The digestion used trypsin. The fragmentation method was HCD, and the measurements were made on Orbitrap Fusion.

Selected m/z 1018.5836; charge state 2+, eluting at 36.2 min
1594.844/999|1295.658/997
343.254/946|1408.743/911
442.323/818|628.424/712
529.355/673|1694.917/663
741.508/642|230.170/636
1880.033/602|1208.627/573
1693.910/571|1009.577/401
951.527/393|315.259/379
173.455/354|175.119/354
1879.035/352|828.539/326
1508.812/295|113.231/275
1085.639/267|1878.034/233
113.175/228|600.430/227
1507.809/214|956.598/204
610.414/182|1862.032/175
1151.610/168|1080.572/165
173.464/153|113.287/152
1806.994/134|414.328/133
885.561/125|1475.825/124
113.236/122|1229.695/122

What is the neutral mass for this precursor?
2035.153 Da, calculated as (m/z − 1.00728) × 2.

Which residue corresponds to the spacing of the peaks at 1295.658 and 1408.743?
The spacing comes out at 113.085. That corresponds to leucine or isoleucine (L/I), residue mass 113.084.

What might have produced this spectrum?
[TMT6plex]-LVSVLSGAEGSFVSSLVR
Estimated probability: 99%

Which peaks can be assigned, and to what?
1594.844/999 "y16"|1295.658/997 "y13"
343.254/946 "b1"|1408.743/911 "y14"
442.323/818 "b2"|628.424/712 "b4"
529.355/673 "b3"|1694.917/663 "y17 iso1"
741.508/642 "b5"|230.170/636 "cleaved tag"
1880.033/602 "unknown"|1208.627/573 "y12"
1693.910/571 "y17"|1009.577/401 "precursor-18(2+)"
951.527/393 "y9"|315.259/379 "a1"
173.455/354 "unknown"|175.119/354 "y1"
1879.035/352 "unknown"|828.539/326 "b6"
1508.812/295 "y15 iso1"|113.231/275 "unknown"
1085.639/267 "b9"|1878.034/233 "unknown"
113.175/228 "unknown"|600.430/227 "a4"
1507.809/214 "y15"|956.598/204 "b8"
610.414/182 "b4-18"|1862.032/175 "b17"
1151.610/168 "y11"|1080.572/165 "y10"
173.464/153 "unknown"|113.287/152 "unknown"
1806.994/134 "unknown"|414.328/133 "a2"
885.561/125 "b7"|1475.825/124 "b13"
113.236/122 "unknown"|1229.695/122 "b11"

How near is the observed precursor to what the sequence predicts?
The theoretical m/z is 1018.5831, which gives an error of +0.5 ppm.

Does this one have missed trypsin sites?
Count: 0.